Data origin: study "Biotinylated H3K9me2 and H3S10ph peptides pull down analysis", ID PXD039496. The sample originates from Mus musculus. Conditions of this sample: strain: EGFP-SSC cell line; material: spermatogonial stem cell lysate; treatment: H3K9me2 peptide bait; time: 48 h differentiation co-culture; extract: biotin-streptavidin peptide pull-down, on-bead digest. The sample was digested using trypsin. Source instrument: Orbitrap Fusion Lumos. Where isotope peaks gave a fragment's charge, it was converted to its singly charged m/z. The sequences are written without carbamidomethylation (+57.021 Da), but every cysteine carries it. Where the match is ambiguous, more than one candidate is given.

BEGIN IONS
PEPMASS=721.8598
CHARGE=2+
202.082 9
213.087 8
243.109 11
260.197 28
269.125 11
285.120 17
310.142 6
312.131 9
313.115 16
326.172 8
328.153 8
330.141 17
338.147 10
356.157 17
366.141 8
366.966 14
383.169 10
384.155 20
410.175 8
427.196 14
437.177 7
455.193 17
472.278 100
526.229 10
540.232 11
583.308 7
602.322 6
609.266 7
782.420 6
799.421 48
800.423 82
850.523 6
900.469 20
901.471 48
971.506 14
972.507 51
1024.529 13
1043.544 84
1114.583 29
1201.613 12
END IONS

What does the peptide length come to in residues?
A total of 15 residues.

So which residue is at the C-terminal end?
K (lysine).

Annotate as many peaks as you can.
202.082 = internal-NS, 213.087 = internal-PD, 243.109 = b3, 260.197 = y2, 310.142 = internal-PTE-H2O, 312.131 = b4-H2O, 313.115 = b4-NH3, 326.172 = internal-PDL, 328.153 = internal-PTE, 330.141 = b4, 383.169 = b5-H2O, 384.155 = b5-NH3, 455.193 = b6-NH3, 472.278 = y4, 526.229 = b7-NH3, 540.232 = internal-PTEPD, 583.308 = y5-H2O, 799.421 = y7, 900.469 = y8, 971.506 = y9, 1024.529 = y10-H2O

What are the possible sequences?
AGNSAAATPTEPDLK
Probability: 99%

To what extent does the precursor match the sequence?
The deviation from the calculated m/z of 721.8597 is +0.1 ppm.

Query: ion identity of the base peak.
The signal at m/z 472.278 corresponds to y4, namely the last 4 residues (PDLK), charge 1+.